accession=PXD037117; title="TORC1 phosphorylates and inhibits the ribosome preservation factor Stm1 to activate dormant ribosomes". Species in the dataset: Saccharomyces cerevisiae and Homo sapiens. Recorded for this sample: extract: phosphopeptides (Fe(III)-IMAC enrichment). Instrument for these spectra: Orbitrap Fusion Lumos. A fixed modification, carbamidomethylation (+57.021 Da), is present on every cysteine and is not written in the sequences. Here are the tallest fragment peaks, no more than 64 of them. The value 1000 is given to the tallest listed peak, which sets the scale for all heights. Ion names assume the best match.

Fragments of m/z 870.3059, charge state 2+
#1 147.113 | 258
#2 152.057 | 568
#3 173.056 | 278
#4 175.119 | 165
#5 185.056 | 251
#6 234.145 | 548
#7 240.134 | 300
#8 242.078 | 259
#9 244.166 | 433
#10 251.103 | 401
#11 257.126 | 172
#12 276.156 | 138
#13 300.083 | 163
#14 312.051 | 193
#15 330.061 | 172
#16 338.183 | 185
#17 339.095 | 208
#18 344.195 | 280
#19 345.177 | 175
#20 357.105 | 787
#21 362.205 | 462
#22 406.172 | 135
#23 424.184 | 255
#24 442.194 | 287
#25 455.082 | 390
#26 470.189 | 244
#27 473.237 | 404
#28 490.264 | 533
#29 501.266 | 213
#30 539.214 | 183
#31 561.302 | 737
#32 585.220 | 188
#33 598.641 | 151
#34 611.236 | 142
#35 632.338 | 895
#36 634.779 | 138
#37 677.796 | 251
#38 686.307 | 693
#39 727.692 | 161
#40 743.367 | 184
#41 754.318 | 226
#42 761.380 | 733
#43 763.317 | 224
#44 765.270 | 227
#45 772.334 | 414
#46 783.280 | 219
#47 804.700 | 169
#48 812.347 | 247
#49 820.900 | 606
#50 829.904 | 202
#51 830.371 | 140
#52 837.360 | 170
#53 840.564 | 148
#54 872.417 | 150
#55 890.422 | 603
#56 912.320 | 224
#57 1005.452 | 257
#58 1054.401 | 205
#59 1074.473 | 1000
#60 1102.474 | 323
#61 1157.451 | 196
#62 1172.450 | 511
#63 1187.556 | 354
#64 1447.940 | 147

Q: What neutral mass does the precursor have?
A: The m/z less the proton mass (1.00728), all multiplied by 2, is 1738.597 Da.

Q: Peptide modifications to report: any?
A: Yes. Mods: phosphorylation on S3 and phosphorylation on S6.

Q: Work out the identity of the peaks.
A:
y(1) +K 147.11
y(2) +S 234.15
y(3) +Q 362.21
y(4) +Q 490.26
y(5) +A 561.30
y(6) +A 632.34
y(7) +E 761.38
y(8) +E 890.42
y(9) +D 1005.45
y(10) +S[Phospho] 1172.45
b(2) +GD 173.06
b(4) +S[Phospho]D 455.08
y(3)-H2O 344.20
y(3)-NH3 345.18
y(4)-NH3 473.24
y(7)-H2O 743.37
y(8)-H2O 872.42
y(10)-H3PO4 1074.47
y(11)-H3PO4 1187.56
b(3)-H3PO4 242.08
b(4)-H3PO4 357.11
b(5)-H3PO4 470.19
internal QQ 257.13

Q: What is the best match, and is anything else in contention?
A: GDS[Phospho]DIS[Phospho]DEEAAQQSK, confident, 99%

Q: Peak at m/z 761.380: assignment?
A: Ion y(7) is the peak at m/z 761.380: the last 7 residues (EAAQQSK), charge 1+.

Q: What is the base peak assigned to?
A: For m/z 1074.473, the assignment is y(10)-H3PO4: the last 10 residues (SDEEAAQQSK), charge 1+ after loss of phosphoric acid.

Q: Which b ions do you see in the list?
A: b2 and b4.